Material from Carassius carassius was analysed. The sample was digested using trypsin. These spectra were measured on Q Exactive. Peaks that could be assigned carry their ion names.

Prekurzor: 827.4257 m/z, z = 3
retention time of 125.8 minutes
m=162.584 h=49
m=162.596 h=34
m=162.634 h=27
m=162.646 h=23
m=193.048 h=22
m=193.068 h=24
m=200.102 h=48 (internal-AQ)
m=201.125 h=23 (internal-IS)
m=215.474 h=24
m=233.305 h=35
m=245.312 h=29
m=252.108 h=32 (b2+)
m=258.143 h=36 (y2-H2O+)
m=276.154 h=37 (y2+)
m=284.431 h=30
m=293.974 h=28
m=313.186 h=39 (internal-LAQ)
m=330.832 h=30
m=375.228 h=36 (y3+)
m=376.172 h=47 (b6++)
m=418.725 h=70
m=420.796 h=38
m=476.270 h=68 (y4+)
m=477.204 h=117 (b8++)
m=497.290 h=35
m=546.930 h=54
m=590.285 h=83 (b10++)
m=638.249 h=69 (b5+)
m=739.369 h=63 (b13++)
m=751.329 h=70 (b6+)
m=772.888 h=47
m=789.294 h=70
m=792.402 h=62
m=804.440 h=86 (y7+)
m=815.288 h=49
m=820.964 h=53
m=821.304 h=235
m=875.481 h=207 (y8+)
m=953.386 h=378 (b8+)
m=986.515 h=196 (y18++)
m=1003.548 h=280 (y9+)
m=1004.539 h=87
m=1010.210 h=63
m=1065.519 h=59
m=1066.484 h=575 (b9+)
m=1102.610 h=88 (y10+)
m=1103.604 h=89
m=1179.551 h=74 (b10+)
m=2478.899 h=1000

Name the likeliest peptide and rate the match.
NHQEEISDLLAQVQASQITVEK
Conf.: 0.99

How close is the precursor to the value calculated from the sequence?
The m/z should be 827.4258 in theory, so the error is -0.1 ppm.